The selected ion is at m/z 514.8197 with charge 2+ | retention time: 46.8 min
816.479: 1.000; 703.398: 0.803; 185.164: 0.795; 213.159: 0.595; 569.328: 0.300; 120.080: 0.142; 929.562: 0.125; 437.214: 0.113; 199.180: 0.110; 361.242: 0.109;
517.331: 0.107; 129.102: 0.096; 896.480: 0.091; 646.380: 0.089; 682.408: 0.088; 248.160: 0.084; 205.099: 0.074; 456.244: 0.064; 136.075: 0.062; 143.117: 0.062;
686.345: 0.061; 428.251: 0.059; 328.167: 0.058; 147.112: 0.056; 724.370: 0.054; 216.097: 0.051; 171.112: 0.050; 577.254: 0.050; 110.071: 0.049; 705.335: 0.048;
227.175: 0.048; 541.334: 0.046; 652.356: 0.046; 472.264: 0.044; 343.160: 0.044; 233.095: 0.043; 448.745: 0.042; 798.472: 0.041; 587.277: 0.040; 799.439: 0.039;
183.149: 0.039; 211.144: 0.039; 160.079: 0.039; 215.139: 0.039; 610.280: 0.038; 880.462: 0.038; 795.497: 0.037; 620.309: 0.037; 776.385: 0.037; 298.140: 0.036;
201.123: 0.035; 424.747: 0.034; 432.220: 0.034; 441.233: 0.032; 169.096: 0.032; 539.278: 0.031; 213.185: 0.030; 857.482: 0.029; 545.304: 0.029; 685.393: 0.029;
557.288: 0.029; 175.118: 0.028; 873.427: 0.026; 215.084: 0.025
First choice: VLLGEGVLTK, tentative; or VLIGEGVLTK, tentative
The sequence fits with Ile and with Leu.
Explained peaks (best match): {"y1": 147.112, "y2": 248.160, "y3": 361.242, "y5": 517.331, "y6": 646.380, "y7": 703.398, "y8": 816.479, "y9": 929.562, "b2": 213.159, "b6": 569.328, "y1-H2O": 129.102, "y8-H2O": 798.472, "a2": 185.164, "a6": 541.334, "int LG-CO": 143.117, "int LG": 171.112, "int LL-CO": 199.180, "int LT": 215.139, "int LL": 227.175, "int GEGV": 343.160}

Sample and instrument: Organism: Homo sapiens. Conditions of this sample: material: colon biopsy tissue; clinical group: severe ulcerative colitis; treatment: none (no infliximab history). Digestion was done with trypsin. MS instrument: Orbitrap Exploris 480 | fragmentation: HCD.